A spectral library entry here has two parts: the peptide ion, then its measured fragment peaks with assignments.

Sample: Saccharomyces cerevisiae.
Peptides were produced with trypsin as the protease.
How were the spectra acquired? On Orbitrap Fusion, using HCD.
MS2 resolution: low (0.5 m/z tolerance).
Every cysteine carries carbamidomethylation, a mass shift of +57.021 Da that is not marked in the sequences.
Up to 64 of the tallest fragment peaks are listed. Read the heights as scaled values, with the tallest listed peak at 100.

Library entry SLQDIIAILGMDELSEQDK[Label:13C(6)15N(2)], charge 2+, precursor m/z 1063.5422
peak 136.0 I=30
peak 159.1 I=27
peak 169.1 I=56
peak 173.1 I=47 = a2
peak 199.1 I=30
peak 201.1 I=49 = b2
peak 215.2 I=43
peak 217.1 I=29
peak 227.0 I=31
peak 243.1 I=76
peak 244.0 I=63
peak 254.1 I=29
peak 268.1 I=28
peak 277.1 I=29
peak 329.3 I=35 = b3
peak 338.1 I=28
peak 339.2 I=33
peak 340.2 I=37
peak 355.5 I=29
peak 356.3 I=77
peak 357.1 I=100
peak 358.1 I=37
peak 381.2 I=33
peak 398.2 I=38 = y3
peak 413.2 I=48
peak 414.4 I=26
peak 426.1 I=53 = b4-H2O
peak 427.1 I=28
peak 444.2 I=81 = b4
peak 445.1 I=34
peak 453.0 I=25
peak 470.1 I=46
peak 471.2 I=30
peak 511.1 I=27
peak 512.2 I=28
peak 513.2 I=31
peak 524.3 I=30
peak 526.4 I=29
peak 527.3 I=31
peak 529.3 I=39 = a5
peak 539.2 I=32 = b5-H2O
peak 540.3 I=44
peak 542.4 I=28
peak 557.2 I=88 = b5
peak 568.1 I=28
peak 607.3 I=26
peak 614.2 I=84 = y5
peak 615.2 I=33 = y5 iso1
peak 628.3 I=35
peak 667.6 I=29
peak 670.3 I=31 = b6
peak 723.4 I=43 = b7-H2O
peak 727.3 I=34 = y6
peak 741.4 I=67 = b7
peak 742.3 I=30 = b7 iso1
peak 819.7 I=41
peak 854.4 I=25 = b8
peak 855.5 I=30
peak 856.3 I=29 = y7
peak 949.5 I=41 = b9-H2O
peak 971.3 I=28 = y8
peak 1102.5 I=30 = y9
peak 1159.4 I=98 = y10
peak 1160.5 I=69 = y10 iso1
Assignment confidence: confident

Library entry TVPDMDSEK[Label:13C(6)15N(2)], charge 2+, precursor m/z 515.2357
peak 129.1 I=12
peak 136.1 I=5
peak 137.1 I=20 = y1-H2O
peak 147.1 I=6
peak 155.0 I=19 = y1
peak 157.0 I=5
peak 173.1 I=100 = a2
peak 174.0 I=12
peak 185.0 I=11
peak 199.1 I=7
peak 200.2 I=5
peak 201.1 I=30 = b2
peak 210.1 I=5
peak 212.1 I=6
peak 213.0 I=14
peak 230.1 I=19
peak 231.0 I=6
peak 233.1 I=6
peak 235.2 I=6
peak 240.0 I=7
peak 253.1 I=7
peak 254.2 I=15
peak 261.1 I=11
peak 285.2 I=5
peak 286.1 I=7
peak 368.2 I=5
peak 369.1 I=11
peak 370.2 I=5
peak 371.1 I=11 = y3
peak 385.4 I=7
peak 386.1 I=6
peak 400.0 I=5
peak 402.2 I=5
peak 405.1 I=6
peak 406.2 I=6
peak 414.5 I=8
peak 415.3 I=93 = y7++
peak 446.2 I=14
peak 447.3 I=6
peak 459.1 I=6
peak 460.0 I=5
peak 469.0 I=5
peak 484.8 I=5
peak 486.3 I=7 = y4
peak 487.4 I=4
peak 497.9 I=6
peak 505.6 I=8
peak 506.4 I=44 = precursor-H2O++
peak 545.3 I=17
peak 546.2 I=6
peak 616.3 I=5
peak 617.3 I=15 = y5
peak 618.3 I=9
peak 644.4 I=5
peak 685.3 I=5
peak 732.2 I=19 = y6
peak 733.2 I=10 = y6 iso1
peak 770.3 I=5
peak 773.4 I=10
peak 787.3 I=5
peak 798.4 I=8
peak 799.4 I=5
peak 829.3 I=70 = y7
peak 830.3 I=26 = y7 iso1
Assignment confidence: confident

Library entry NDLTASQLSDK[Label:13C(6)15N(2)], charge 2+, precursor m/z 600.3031
peak 136.1 I=6
peak 137.0 I=15 = y1-H2O
peak 155.1 I=12 = y1
peak 166.0 I=11
peak 167.0 I=17
peak 175.1 I=6
peak 184.0 I=13
peak 185.0 I=15
peak 195.1 I=33
peak 201.1 I=7
peak 202.1 I=24 = a2
peak 211.1 I=14
peak 212.1 I=10
peak 213.0 I=6
peak 216.1 I=7
peak 222.1 I=18
peak 230.0 I=80 = b2
peak 231.1 I=9
peak 239.1 I=98
peak 240.1 I=10
peak 263.1 I=6
peak 268.1 I=10
peak 270.1 I=7 = y2
peak 320.2 I=6
peak 325.1 I=8 = b3-H2O
peak 326.1 I=10 = b3-NH3
peak 338.2 I=26
peak 343.1 I=45 = b3
peak 344.1 I=9
peak 357.1 I=27 = y3
peak 426.2 I=10 = b4-H2O
peak 427.2 I=9
peak 444.2 I=12 = b4
peak 466.3 I=6
peak 470.2 I=16 = y4
peak 476.9 I=10
peak 481.3 I=12
peak 496.2 I=10
peak 497.1 I=6
peak 534.4 I=10 = y10-H2O++
peak 539.3 I=8
peak 550.3 I=7
peak 574.3 I=7 = a6
peak 581.3 I=6 = y5-NH3
peak 582.5 I=14
peak 591.1 I=7
peak 591.8 I=7
peak 595.3 I=10
peak 598.2 I=6 = y5
peak 685.3 I=37 = y6
peak 686.3 I=15 = y6 iso1
peak 694.3 I=12
peak 695.4 I=8
peak 756.4 I=53 = y7
peak 757.3 I=21 = y7 iso1
peak 856.4 I=9
peak 857.4 I=100 = y8
peak 858.4 I=40 = y8 iso1
peak 960.6 I=17
peak 961.5 I=71
peak 962.5 I=51
peak 970.5 I=35 = y9
peak 971.5 I=20 = y9 iso1
peak 1095.6 I=7
Assignment confidence: confident

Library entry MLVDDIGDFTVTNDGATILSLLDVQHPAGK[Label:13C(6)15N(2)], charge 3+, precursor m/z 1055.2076
peak 120.1 I=13 = imm. F
peak 172.1 I=18
peak 173.0 I=9
peak 185.1 I=10
peak 201.2 I=17
peak 212.1 I=16 = y2
peak 217.1 I=100 = a2
peak 218.1 I=16
peak 245.0 I=98 = b2
peak 246.1 I=19
peak 328.1 I=9
peak 330.1 I=31
peak 331.1 I=10
peak 344.1 I=35 = b3
peak 362.1 I=9 = y4-H2O
peak 380.2 I=69 = y4
peak 381.2 I=19 = y4 iso1
peak 403.1 I=12
peak 415.1 I=10
peak 443.2 I=17
peak 457.2 I=13
peak 459.1 I=21 = b4
peak 460.0 I=13
peak 475.1 I=20
peak 499.2 I=11 = y5-H2O
peak 517.2 I=26 = y5
peak 542.2 I=12
peak 556.2 I=17 = b5-H2O
peak 557.3 I=17
peak 571.4 I=15
peak 574.2 I=33 = b5
peak 575.2 I=19
peak 580.4 I=13
peak 588.2 I=21
peak 606.8 I=13
peak 627.2 I=10
peak 641.4 I=9
peak 642.4 I=10
peak 643.4 I=10 = y12++
peak 645.3 I=22 = y6
peak 659.2 I=14 = a6
peak 660.3 I=12
peak 663.4 I=12
peak 687.3 I=15 = b6
peak 744.4 I=32 = y7
peak 745.4 I=15 = y7 iso1
peak 814.5 I=18 = y16++
peak 815.4 I=12
peak 859.5 I=41 = y8
peak 860.4 I=23 = y8 iso1
peak 972.5 I=32 = y9
peak 973.6 I=22 = y9 iso1
peak 979.7 I=28 = y19++
peak 980.6 I=11
peak 1000.4 I=11
peak 1029.3 I=17 = y20++
peak 1030.2 I=12
peak 1079.8 I=20 = y21++
peak 1080.5 I=16
peak 1085.5 I=17 = y10
peak 1086.5 I=10 = y10 iso1
peak 1154.2 I=12
peak 1172.6 I=18 = y11
peak 1173.6 I=17 = y11 iso1
Assignment confidence: confident

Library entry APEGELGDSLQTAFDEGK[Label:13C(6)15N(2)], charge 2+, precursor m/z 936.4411
peak 120.1 I=14 = imm. F
peak 136.0 I=14
peak 137.2 I=26 = y1-H2O
peak 141.0 I=66 = a2
peak 155.1 I=22 = y1
peak 169.0 I=67 = b2
peak 187.0 I=18
peak 194.1 I=13 = y2-H2O
peak 199.2 I=27
peak 212.1 I=83 = y2
peak 227.1 I=53
peak 258.1 I=12
peak 280.1 I=13 = b3-H2O
peak 284.1 I=39
peak 298.1 I=48 = b3
peak 323.2 I=32 = y3-H2O
peak 341.1 I=57 = y3
peak 355.2 I=27 = b4
peak 367.1 I=17
peak 371.2 I=17
peak 385.1 I=15
peak 413.2 I=60
peak 430.2 I=21
peak 431.2 I=16
peak 438.2 I=12 = y4-H2O
peak 456.2 I=99 = y4
peak 457.2 I=17 = y4 iso1
peak 466.1 I=20 = b5-H2O
peak 484.2 I=100 = b5
peak 485.2 I=27 = b5 iso1
peak 526.3 I=21
peak 569.3 I=57 = a6
peak 570.3 I=17
peak 590.8 I=19
peak 597.3 I=68 = b6
peak 598.3 I=19 = b6 iso1
peak 603.2 I=69 = y5
peak 604.3 I=14 = y5 iso1
peak 626.4 I=18 = a7
peak 654.3 I=14 = b7
peak 674.3 I=71 = y6
peak 675.3 I=19 = y6 iso1
peak 698.3 I=26
peak 757.2 I=12 = y7-H2O
peak 769.3 I=37 = b8
peak 770.2 I=22 = b8 iso1
peak 775.4 I=74 = y7
peak 776.4 I=21 = y7 iso1
peak 856.4 I=12 = b9
peak 886.5 I=27 = y8-NH3
peak 892.0 I=34
peak 900.8 I=63 = y17++
peak 901.4 I=86
peak 903.5 I=40 = y8
peak 904.4 I=19 = y8 iso1
peak 927.2 I=21
peak 927.9 I=50
peak 969.4 I=14 = b10
peak 1016.4 I=37 = y9
peak 1017.4 I=16 = y9 iso1
peak 1097.5 I=17 = b11
peak 1103.5 I=54 = y10
peak 1104.5 I=31 = y10 iso1
peak 1275.5 I=16 = y12
Assignment confidence: confident

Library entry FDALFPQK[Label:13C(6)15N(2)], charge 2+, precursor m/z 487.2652
peak 120.1 I=100
peak 121.0 I=9
peak 129.1 I=3
peak 130.1 I=2
peak 136.0 I=5
peak 137.1 I=9 = y1-H2O
peak 155.1 I=7 = y1
peak 157.1 I=6
peak 159.0 I=3
peak 185.1 I=5
peak 187.0 I=3
peak 191.1 I=7
peak 198.1 I=2
peak 199.1 I=2
peak 217.0 I=23
peak 218.1 I=4
peak 226.1 I=18
peak 227.1 I=5
peak 235.1 I=34 = a2
peak 236.1 I=5
peak 244.1 I=3
peak 245.1 I=2
peak 263.0 I=42 = b2
peak 263.9 I=8
peak 265.1 I=5
peak 266.1 I=7 = y2-NH3
peak 283.2 I=5 = y2
peak 287.0 I=2
peak 288.2 I=3
peak 300.1 I=6
peak 316.0 I=2 = b3-H2O
peak 329.2 I=4
peak 334.1 I=19 = b3
peak 335.1 I=4
peak 343.1 I=2
peak 345.2 I=5
peak 362.2 I=5 = y3-H2O
peak 363.1 I=4
peak 373.2 I=2
peak 379.3 I=7
peak 380.2 I=77 = y3
peak 381.2 I=14 = y3 iso1
peak 385.2 I=2
peak 401.2 I=6
peak 402.1 I=2
peak 411.1 I=2
peak 419.2 I=3 = a4
peak 447.2 I=3 = b4
peak 469.3 I=2
peak 478.3 I=3
peak 509.2 I=4
peak 515.3 I=3
peak 526.3 I=2
peak 527.3 I=28 = y4
peak 528.3 I=8 = y4 iso1
peak 549.3 I=2
peak 581.0 I=2
peak 640.4 I=9 = y5
peak 641.4 I=3 = y5 iso1
peak 710.4 I=2
peak 711.3 I=27 = y6
peak 712.3 I=14 = y6 iso1
peak 826.4 I=16 = y7
peak 827.4 I=10 = y7 iso1
Assignment confidence: confident